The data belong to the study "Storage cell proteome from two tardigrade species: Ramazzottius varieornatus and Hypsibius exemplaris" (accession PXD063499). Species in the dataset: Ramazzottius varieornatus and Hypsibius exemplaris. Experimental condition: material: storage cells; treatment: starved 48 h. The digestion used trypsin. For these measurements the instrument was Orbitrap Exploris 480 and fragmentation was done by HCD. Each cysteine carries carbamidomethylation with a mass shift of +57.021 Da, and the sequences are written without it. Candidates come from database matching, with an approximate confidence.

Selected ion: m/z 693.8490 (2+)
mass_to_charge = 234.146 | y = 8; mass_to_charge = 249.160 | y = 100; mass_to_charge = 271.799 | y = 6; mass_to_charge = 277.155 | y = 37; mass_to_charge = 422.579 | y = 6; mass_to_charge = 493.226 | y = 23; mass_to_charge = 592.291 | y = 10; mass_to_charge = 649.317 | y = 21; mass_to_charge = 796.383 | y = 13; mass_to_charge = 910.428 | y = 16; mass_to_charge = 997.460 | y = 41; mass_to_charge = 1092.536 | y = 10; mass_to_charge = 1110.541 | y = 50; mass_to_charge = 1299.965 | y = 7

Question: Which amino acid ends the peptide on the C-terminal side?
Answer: Lysine (K).

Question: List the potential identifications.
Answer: YILSNFGVGSDSK (99%)

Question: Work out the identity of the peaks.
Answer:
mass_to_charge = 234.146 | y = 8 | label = y2; mass_to_charge = 249.160 | y = 100 | label = a2; mass_to_charge = 271.799 | y = 6 | label = none; mass_to_charge = 277.155 | y = 37 | label = b2; mass_to_charge = 422.579 | y = 6 | label = none; mass_to_charge = 493.226 | y = 23 | label = y5; mass_to_charge = 592.291 | y = 10 | label = y6; mass_to_charge = 649.317 | y = 21 | label = y7; mass_to_charge = 796.383 | y = 13 | label = y8; mass_to_charge = 910.428 | y = 16 | label = y9; mass_to_charge = 997.460 | y = 41 | label = y10; mass_to_charge = 1092.536 | y = 10 | label = y11-H2O; mass_to_charge = 1110.541 | y = 50 | label = y11; mass_to_charge = 1299.965 | y = 7 | label = none